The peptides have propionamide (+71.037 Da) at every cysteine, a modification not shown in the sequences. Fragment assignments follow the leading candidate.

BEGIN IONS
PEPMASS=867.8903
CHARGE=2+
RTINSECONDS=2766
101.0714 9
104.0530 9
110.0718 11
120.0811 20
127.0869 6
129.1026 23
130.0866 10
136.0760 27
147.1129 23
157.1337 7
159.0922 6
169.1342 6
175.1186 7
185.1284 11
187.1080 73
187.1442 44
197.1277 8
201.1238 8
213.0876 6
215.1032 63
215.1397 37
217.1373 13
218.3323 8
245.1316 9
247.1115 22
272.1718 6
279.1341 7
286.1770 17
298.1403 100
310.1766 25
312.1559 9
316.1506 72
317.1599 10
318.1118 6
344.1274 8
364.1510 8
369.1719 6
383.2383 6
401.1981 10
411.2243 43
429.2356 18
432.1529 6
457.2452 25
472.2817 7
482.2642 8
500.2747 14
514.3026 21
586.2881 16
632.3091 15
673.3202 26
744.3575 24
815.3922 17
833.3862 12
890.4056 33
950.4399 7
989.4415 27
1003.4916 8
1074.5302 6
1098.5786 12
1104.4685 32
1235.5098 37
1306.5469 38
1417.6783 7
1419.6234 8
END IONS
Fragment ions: 104.0530 = imm. M; 120.0811 = imm. F; 129.1026 = y1-H2O; 130.0866 = y1-NH3; 136.0760 = imm. Y; 147.1129 = y1; 157.1337 = int LA-CO; 185.1284 = int LA; 187.1080 = a2; 187.1442 = int TL-CO; 197.1277 = int TL-H2O; 201.1238 = int VT; 215.1032 = b2; 215.1397 = int TL; 286.1770 = int TLA; 298.1403 = b3-H2O; 310.1766 = y2; 316.1506 = b3; 318.1118 = int AMD; 364.1510 = int SEF; 411.2243 = b4-H2O; 429.2356 = b4; 432.1529 = int DCAA; 457.2452 = y3; 482.2642 = b5-H2O; 500.2747 = b5; 586.2881 = y4; 673.3202 = y5; 744.3575 = y6; 815.3922 = y7; 989.4415 = y8; 1104.4685 = y9; 1235.5098 = y10; 1306.5469 = y11; 1419.6234 = y12
Candidates, best first: {"DVTLAMDCAASEFYK": "99%"}
Chemical formula: C75H115N17O26S2
Precursor error: +1.1 ppm
Intensity explained: 76%
Likely co-fragmented peptide: GAEQMNSFKPDVIIALGGGSPMDAAK, charge 3, m/z 868.77; its peaks: 632.3091 = y6; 833.3862 = y9; 890.4056 = y10; 1003.4916 = y11; 1074.5302 = y12; 1417.6783 = b13

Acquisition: Proteins were subjected to digestion with trypsin. Which instrument? Q Exactive.